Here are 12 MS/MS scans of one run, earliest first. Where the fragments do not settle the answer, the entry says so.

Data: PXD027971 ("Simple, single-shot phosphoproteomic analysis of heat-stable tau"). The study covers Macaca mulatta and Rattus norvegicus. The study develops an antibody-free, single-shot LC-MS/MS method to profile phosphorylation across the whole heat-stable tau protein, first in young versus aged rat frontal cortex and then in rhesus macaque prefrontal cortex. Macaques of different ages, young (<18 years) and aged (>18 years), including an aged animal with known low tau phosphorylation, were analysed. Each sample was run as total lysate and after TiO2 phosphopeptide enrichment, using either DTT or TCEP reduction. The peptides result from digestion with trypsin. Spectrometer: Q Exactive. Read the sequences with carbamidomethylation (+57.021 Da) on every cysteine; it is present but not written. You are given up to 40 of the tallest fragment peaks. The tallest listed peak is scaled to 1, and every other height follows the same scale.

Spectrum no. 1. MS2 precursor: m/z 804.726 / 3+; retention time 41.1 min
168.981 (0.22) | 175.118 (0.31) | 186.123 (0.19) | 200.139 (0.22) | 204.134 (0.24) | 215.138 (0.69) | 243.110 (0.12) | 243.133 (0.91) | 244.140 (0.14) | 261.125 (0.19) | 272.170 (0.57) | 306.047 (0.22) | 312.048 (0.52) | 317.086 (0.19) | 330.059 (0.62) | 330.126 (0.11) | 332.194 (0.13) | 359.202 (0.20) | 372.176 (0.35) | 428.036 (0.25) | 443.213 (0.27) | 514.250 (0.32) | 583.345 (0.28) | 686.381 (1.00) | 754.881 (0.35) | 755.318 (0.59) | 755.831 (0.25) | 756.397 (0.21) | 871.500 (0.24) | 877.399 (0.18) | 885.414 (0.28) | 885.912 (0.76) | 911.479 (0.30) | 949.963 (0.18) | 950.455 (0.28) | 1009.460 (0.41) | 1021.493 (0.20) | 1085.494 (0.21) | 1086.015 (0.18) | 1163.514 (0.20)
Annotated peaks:
204.13 y2
332.19 y3
686.38 y6
871.50 y8
885.41 y16 2+
243.13 b2
372.18 b3
443.21 b4
514.25 b5
186.12 y2-H2O
215.14 a2
330.13 int. EEA
885.91 y16 2+ isotope
Ranking:
* LEEAAKPDEQGQDEGKPEKQGK picked at isotope +1 - doubtful
* LEEAAKPDEQGQ(deam)DEGKPEKQGK - doubtful
* LEEAAKPDEQ(deam)GQDEGKPEKQGK - doubtful

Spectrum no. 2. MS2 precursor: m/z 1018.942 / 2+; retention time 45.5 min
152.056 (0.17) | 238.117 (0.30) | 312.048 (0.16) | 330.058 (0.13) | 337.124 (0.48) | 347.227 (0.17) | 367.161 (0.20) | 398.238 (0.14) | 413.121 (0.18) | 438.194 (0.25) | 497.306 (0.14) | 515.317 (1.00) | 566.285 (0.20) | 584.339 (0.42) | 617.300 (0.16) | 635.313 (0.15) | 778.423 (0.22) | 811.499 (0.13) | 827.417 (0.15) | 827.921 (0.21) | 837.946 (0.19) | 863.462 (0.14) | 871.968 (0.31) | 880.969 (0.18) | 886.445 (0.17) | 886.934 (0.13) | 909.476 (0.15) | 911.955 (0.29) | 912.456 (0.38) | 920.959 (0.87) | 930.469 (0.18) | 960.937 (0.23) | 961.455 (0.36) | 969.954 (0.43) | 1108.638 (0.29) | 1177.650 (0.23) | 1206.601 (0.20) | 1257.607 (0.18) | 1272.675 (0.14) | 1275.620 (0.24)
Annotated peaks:
347.23 y3
515.32 y5
909.48 y8
1206.60 y11
497.31 y5-H2O
584.34 y6-H3PO4
811.50 y8-H3PO4
1108.64 y11-H3PO4
1275.62 y12-H3PO4
886.45 y17-H3PO4 2+
238.12 b3-H3PO4
367.16 b4-H3PO4
438.19 b5-H3PO4
566.29 b6-H3PO4
1257.61 b12-H3PO4
969.95 p-H3PO4 2+
Ranking:
* S(ph)PAEAKS(ph)PAEVKS(ph)PATVK - fairly confident
Mods: phosphorylation on S1, phosphorylation on S7 and phosphorylation on S13
Theoretical neutral mass: 2035.8670 Da

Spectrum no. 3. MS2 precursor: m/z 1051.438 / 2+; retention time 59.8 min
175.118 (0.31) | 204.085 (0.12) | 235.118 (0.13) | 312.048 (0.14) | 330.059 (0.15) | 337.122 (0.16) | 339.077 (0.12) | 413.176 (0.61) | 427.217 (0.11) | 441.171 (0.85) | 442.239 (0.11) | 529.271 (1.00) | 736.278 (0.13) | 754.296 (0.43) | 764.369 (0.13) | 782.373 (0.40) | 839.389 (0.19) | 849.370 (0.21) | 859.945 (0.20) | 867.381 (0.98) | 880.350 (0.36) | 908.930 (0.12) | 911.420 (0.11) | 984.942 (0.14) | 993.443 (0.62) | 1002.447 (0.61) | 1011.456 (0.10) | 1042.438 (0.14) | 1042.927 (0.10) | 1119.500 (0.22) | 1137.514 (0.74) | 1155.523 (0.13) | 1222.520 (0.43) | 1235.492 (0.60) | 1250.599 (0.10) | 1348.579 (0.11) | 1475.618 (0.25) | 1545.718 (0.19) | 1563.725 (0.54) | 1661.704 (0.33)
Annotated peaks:
175.12 y1
529.27 y4
880.35 y7
1235.49 y10
1348.58 y11
1661.70 y14
441.17 b4
754.30 b7
867.38 b8
1222.52 b11
782.37 y7-H3PO4
911.42 y8-H3PO4
1137.51 y10-H3PO4
1250.60 y11-H3PO4
1563.73 y14-H3PO4
849.37 b8-H2O
1475.62 b14-H3PO4
413.18 a4
839.39 a8
1002.45 p-H3PO4 2+
1042.44 p-H2O 2+
1042.93 p-NH3 2+
235.12 int. HP
427.22 int. PSEL
Ranking:
* TSDHPSELPEEPSS(ph)PQER - fairly confident
* TSDHPSELPEEPS(ph)SPQER - doubtful
Mods: phosphorylation on S14
Theoretical neutral mass: 2100.8637 Da

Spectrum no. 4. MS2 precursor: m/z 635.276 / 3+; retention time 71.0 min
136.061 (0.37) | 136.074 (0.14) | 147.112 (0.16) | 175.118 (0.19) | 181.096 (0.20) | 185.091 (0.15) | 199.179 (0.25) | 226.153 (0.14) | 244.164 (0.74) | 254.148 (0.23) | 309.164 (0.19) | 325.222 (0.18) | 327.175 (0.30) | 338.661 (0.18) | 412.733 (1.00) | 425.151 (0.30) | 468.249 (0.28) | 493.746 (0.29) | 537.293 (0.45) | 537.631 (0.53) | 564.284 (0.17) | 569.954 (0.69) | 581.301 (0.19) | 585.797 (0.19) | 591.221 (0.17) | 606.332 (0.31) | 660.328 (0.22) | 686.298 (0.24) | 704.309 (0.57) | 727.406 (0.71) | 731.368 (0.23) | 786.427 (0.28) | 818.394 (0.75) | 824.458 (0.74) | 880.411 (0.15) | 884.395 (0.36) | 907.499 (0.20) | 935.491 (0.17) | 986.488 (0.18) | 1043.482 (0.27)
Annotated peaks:
147.11 y1
244.16 y2
727.41 y6
824.46 y7
412.73 y7 2+
425.15 b3
226.15 y2-H2O
907.50 y8-H3PO4
327.18 b3-H3PO4
591.22 b5-H3PO4
704.31 b6-H3PO4
581.30 int. PPTRE
Ranking:
* S(ph)RTPS(ph)LPT(ph)PPTREPK - tentative
* SRT(ph)PS(ph)LPT(ph)PPTREPK - tentative

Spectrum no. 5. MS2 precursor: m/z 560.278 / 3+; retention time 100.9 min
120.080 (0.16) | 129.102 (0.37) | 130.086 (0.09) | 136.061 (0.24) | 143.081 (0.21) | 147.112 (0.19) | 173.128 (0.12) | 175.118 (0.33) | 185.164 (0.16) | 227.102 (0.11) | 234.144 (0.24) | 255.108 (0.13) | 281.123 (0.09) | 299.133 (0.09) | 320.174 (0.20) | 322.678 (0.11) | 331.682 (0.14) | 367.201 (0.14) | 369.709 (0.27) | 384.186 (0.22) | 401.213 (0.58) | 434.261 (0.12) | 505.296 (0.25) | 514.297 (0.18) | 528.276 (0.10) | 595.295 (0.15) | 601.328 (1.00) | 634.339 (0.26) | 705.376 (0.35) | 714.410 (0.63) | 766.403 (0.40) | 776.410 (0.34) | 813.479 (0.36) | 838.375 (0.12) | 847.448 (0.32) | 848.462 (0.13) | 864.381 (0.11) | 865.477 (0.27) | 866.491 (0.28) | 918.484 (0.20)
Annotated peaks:
147.11 y1
234.14 y2
434.26 y4
505.30 y5
634.34 y6
705.38 y7
776.41 y8
847.45 y9
918.48 y10
528.28 y11 2+
129.10 y1-H2O
130.09 y1-NH3
299.13 b3-H3PO4
331.68 b6-H3PO4 2+
367.20 b7-H3PO4 2+
Ranking:
* S(ph)TQLLHAAAAEASLSK picked at isotope +1 - tentative
* ST(ph)QLLHAAAAEASLSK picked at isotope +1 - tentative

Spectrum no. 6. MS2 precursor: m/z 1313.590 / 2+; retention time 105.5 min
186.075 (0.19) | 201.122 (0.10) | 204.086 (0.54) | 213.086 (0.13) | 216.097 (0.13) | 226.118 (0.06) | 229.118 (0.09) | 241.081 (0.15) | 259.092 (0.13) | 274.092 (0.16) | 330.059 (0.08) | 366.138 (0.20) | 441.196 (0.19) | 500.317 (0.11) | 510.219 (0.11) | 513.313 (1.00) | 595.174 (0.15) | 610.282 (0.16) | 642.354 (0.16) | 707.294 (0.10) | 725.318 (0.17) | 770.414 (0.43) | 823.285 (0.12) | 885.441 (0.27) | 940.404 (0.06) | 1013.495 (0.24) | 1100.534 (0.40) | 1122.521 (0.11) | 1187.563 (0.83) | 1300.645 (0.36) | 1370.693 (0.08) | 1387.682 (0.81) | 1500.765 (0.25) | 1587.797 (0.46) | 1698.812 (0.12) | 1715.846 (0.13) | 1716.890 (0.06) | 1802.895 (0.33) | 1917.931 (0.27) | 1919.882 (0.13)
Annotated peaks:
513.31 y4
642.35 y5
770.41 y6
885.44 y7
1013.50 y9
1100.53 y10
1187.56 y11
1300.65 y12
1387.68 y13
1500.77 y14
1587.80 y15
1715.85 y16
1802.90 y17
1917.93 y18
216.10 b2
595.17 b5
823.29 b7
1698.81 y16-NH3
610.28 b6-H3PO4
725.32 b7-H3PO4
940.40 b9-H3PO4
201.12 int. SL
213.09 int. PD
229.12 int. DL
441.20 int. PDLD
Ranking:
* TNS(ph)PDLDSQSLSLSSGADQEPLQR picked at isotope +1 - confident
Mods: phosphorylation on S3
Theoretical neutral mass: 2624.1603 Da

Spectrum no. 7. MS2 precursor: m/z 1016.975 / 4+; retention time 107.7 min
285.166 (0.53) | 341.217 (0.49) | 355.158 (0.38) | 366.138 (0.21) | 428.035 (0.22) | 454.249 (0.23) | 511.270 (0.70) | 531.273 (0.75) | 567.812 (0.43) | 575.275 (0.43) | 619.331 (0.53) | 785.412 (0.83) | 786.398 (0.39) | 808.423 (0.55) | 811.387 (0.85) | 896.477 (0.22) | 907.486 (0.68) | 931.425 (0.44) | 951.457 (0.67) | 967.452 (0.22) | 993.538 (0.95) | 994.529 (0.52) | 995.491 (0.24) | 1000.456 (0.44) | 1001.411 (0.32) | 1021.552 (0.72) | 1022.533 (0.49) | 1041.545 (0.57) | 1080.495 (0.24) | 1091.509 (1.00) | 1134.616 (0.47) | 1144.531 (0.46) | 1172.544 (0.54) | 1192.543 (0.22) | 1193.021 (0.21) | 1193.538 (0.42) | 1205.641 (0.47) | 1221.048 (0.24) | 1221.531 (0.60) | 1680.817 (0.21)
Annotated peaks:
575.28 y5
785.41 y7
1000.46 y17 2+
1192.54 y21 2+
1221.05 y22 2+
285.17 b2
808.42 b7
907.49 b8
454.25 b8 2+
1021.55 b9
511.27 b9 2+
1134.62 b10
567.81 b10 2+
1205.64 b11
1680.82 b16
811.39 y14-NH3 2+
951.46 y17-H3PO4 2+
993.54 a9
355.16 int. GPEA
Ranking:
* QRPPESLVNLASDTN(deam)GPEASPS(ph)PCRPQPQSPLGNQEK picked at isotope +1 - tentative
* QRPPESLVNLASDTNGPEASPSPCRPQPQS(ph)PLGNQEK picked at isotope +2 - doubtful

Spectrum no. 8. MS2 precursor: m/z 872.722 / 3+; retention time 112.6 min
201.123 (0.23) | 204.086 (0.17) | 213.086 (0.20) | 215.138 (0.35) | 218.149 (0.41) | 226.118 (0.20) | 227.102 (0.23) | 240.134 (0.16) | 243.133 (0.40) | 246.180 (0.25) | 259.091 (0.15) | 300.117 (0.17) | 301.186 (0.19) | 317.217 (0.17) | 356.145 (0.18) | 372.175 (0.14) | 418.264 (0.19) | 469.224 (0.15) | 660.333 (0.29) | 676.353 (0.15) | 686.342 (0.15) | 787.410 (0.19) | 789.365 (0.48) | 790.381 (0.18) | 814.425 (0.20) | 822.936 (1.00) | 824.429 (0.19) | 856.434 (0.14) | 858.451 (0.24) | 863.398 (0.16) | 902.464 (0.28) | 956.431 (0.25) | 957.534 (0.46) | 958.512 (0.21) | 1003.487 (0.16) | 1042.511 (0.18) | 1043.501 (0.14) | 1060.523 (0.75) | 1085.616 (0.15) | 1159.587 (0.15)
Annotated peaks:
218.15 y2
660.33 y7
789.37 y8
902.46 y9
1003.49 y10
1060.52 y11
1159.59 y12
814.43 y16 2+
201.12 y2-NH3
1042.51 y11-H2O
1043.50 y11-NH3
356.15 int. PEE
372.18 int. EEL
469.22 int. PEEL
Ranking:
* NTCS(ph)STEKPEELVGTLEEANAGAK picked at isotope +1 - doubtful
* NT(ph)CSSTEKPEELVGTLEEANAGAK picked at isotope +1 - doubtful
* NTCSS(ph)TEKPEELVGTLEEANAGAK picked at isotope +1 - doubtful
* NTCSST(ph)EKPEELVGTLEEANAGAK picked at isotope +1 - doubtful

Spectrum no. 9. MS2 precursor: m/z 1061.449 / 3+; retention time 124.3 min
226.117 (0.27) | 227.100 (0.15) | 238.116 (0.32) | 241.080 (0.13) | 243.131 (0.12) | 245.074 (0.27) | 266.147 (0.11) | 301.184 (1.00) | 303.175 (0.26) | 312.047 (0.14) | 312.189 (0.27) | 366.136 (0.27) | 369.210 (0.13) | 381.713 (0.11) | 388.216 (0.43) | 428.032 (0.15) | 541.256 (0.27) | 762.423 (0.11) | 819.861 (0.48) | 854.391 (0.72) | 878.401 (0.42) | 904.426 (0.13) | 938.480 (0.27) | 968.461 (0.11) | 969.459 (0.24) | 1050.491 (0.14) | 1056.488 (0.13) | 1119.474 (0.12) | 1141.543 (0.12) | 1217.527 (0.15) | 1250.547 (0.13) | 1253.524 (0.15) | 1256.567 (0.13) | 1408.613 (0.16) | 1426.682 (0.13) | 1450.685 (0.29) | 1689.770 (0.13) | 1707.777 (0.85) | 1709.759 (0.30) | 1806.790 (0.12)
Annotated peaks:
301.18 y3
388.22 y4
1141.54 y10
1256.57 y11
1426.68 y13
369.21 b4
1707.78 y16-H3PO4
854.39 y16-H3PO4 2+
238.12 b3-H2O
312.19 int. PIT
541.26 int. PITND
Ranking:
* ASPITNDGEDEFVPS(ph)DGIDKDEYAFSPGK picked at isotope +2 - fairly confident
Mods: phosphorylation on S15
Theoretical neutral mass: 3179.3496 Da

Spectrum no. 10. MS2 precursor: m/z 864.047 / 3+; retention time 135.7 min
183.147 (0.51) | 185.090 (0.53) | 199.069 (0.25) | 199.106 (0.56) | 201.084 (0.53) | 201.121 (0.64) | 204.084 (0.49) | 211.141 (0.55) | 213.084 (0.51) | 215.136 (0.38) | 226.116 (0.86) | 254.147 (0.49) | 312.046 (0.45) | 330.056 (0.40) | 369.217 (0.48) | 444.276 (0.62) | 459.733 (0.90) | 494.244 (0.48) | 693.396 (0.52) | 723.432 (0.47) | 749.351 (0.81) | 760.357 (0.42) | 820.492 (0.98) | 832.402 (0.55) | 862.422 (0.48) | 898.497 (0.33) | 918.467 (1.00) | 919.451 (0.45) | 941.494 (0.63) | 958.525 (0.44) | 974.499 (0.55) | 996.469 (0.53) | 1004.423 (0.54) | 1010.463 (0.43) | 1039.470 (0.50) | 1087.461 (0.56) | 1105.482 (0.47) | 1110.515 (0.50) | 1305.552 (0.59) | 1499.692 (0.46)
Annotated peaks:
444.28 y4
918.47 y8
459.73 y8 2+
199.11 b2
760.36 b7
1004.42 b9
1105.48 b10
1305.55 b12
723.43 y7-H3PO4
820.49 y8-H3PO4
494.24 y9-H3PO4 2+
1087.46 b10-H2O
Ranking:
* TPS(ph)PLALEDTAELSS(ph)PPLS(ph)PTVK - tentative
* TPS(ph)PLALEDTAELS(ph)SPPLS(ph)PTVK - doubtful
* T(ph)PSPLALEDTAELSS(ph)PPLS(ph)PTVK - doubtful

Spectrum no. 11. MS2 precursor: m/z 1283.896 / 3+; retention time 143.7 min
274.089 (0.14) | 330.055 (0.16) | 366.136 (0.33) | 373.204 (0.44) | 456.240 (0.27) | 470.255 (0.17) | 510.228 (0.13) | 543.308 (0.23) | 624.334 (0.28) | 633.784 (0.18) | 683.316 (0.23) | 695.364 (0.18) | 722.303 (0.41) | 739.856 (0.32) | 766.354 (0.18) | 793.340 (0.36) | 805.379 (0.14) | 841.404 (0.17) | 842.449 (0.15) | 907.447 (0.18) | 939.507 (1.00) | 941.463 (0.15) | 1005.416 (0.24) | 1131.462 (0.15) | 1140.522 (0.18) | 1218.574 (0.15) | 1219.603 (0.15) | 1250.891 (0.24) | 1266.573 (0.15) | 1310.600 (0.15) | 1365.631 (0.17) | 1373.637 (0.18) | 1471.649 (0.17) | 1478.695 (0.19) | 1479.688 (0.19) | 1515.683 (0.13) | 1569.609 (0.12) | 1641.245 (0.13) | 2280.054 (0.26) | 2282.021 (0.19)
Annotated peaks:
373.20 y3
722.30 y6
793.34 y7
1005.42 y9
1569.61 y14
766.35 b6
1266.57 b10
633.78 b10 2+
1365.63 b11
683.32 b11 2+
1478.70 b12
739.86 b12 2+
805.38 b13 2+
2280.05 b20
1140.52 b20 2+
1310.60 b23 2+
456.24 y4-H3PO4
624.33 y6-H3PO4
695.36 y7-H3PO4
907.45 y9-H3PO4
1131.46 y11-H3PO4
1373.64 b25-H3PO4 2+
1250.89 p-H3PO4 3+
1479.69 b12 isotope
Ranking:
* RPYPHDEELEVLMAAEAQAEPKDGS(ph)PDAPAT(ph)PEK picked at isotope +1 - fairly confident
Mods: phosphorylation on S25 and phosphorylation on T31
Theoretical neutral mass: 3847.6689 Da

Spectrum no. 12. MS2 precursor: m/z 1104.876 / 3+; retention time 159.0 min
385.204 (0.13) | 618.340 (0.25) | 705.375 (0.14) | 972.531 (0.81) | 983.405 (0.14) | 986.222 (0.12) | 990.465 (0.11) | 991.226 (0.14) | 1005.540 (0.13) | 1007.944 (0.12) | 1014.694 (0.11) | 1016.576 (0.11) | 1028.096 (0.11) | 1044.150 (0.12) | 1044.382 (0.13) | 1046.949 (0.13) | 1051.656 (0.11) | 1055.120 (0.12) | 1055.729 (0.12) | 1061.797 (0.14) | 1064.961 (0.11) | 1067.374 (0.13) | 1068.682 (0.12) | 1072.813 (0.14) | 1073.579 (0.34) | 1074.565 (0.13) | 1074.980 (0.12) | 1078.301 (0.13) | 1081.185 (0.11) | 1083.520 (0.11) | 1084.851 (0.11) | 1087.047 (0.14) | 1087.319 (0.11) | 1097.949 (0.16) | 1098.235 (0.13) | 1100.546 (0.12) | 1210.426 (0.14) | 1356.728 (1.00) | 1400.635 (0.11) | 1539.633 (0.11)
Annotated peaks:
618.34 y6
705.38 y7
972.53 y10
1073.58 y11
1356.73 y14
1539.63 b14-H2O
385.20 int. PSVT
Ranking:
* SSTT(ph)PPQSQTDLFSLADVPSVTPGLSPLSSSK picked at isotope +1 - doubtful
* SSTTPPQS(ph)QTDLFSLADVPSVTPGLSPLSSSK picked at isotope +1 - doubtful
* SS(ph)TTPPQSQTDLFSLADVPSVTPGLSPLSSSK picked at isotope +1 - doubtful
* S(ph)STTPPQSQTDLFSLADVPSVTPGLSPLSSSK picked at isotope +1 - doubtful